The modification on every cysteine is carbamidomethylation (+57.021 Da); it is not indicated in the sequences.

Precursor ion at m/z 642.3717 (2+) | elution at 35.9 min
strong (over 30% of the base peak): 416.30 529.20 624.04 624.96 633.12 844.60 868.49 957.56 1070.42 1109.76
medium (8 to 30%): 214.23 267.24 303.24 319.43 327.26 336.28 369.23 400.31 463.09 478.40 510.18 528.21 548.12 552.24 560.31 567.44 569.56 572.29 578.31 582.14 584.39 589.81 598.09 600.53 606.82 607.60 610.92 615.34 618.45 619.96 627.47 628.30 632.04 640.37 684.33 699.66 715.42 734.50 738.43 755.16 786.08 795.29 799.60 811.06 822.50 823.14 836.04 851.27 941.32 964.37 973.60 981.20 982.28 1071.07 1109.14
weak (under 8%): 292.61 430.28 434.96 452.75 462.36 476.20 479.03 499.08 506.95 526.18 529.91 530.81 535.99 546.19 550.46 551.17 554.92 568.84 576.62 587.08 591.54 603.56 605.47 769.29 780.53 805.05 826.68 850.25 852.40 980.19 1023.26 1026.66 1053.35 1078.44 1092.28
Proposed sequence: NVLLEDALLQR
Match confidence: high, 99%
Alternative assignments: none
Mods: none | Elemental formula: C56H98N16O18 | Error: +3.4 ppm | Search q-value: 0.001 | Protein match: Retrotransposon hot spot (RHS) protein, putative (3B10.210, Q584M6) | Observed mass: 1282.729 Da | Order not shown by the fragments: N1-V2
Matched peaks:
- precursor-H2O++, 633.12
- y9+, 1070.42
- y8+, 957.56
- b8+, 868.49
- y3+, 416.30
- y7+, 844.60
- y4+, 529.20
- b10+, 1109.76
- b2+, 214.23
- b3+, 327.26
- y2+, 303.24
- y6+, 715.42
- b7-NH3+, 738.43
- b6+, 684.33
- y5+, 600.53
- b5-NH3+, 552.24
- y9++, 535.99

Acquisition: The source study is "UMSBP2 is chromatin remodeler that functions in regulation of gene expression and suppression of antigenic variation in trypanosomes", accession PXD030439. Organism(s): Trypanosoma brucei. The sample: material: cell lysate; treatment: affinity pull-down with TbUMSBP2 bait; extract: high-salt eluate, SDS-PAGE gel band, tryptic digest. The proteins were cleaved with trypsin. Tandem mass spectra were obtained on LTQ Orbitrap by means of CID fragmentation. Expect fragment mass errors of up to 0.5 m/z.